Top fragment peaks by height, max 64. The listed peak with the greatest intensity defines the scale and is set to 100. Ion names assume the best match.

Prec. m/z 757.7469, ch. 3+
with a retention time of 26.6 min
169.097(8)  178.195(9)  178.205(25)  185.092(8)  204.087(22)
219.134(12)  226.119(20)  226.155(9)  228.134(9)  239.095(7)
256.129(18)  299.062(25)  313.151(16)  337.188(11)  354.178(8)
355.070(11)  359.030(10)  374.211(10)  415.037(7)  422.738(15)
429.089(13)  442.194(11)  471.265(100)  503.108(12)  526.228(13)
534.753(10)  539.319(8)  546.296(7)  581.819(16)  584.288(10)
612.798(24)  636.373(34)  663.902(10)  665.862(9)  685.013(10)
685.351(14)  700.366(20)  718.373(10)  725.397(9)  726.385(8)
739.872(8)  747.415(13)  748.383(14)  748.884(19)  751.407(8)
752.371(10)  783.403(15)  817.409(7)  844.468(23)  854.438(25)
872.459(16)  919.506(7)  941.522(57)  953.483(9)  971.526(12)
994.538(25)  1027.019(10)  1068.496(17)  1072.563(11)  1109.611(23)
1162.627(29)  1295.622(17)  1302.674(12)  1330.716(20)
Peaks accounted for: y7+ 747.415, y7++ 374.211, y8+ 844.468, y8++ 422.738, y9+ 941.522, y9++ 471.265, y11+ 1109.611, b10+ 994.538, b11++ 546.296, b12+ 1162.627, b12++ 581.819, b14+ 1330.716, b14++ 665.862, y2-H2O+ 185.092, b2-H2O+ 226.119, internal-PAPA 337.188
Interpretation: KDPPPPPPPAPAPAPPPPRPPPS
How sure: 0.90
Modifications: none | Mass error: -1.0 ppm | Explained intensity: 38% | Bonds covered: 6 of 22 | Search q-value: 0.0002 | Protein match: HMA domain-containing protein (LOC112282741, A0A2K1KK92) | Location: 226-248 | Taxon: Physcomitrium patens | Residues the ladder does not order: K1-A10, P13-A14, P17-S23

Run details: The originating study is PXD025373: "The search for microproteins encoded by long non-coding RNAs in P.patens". The sample comes from Physcomitrium patens. These peptides were analyzed without prior protease digestion. Instrument: Q Exactive HF, HCD.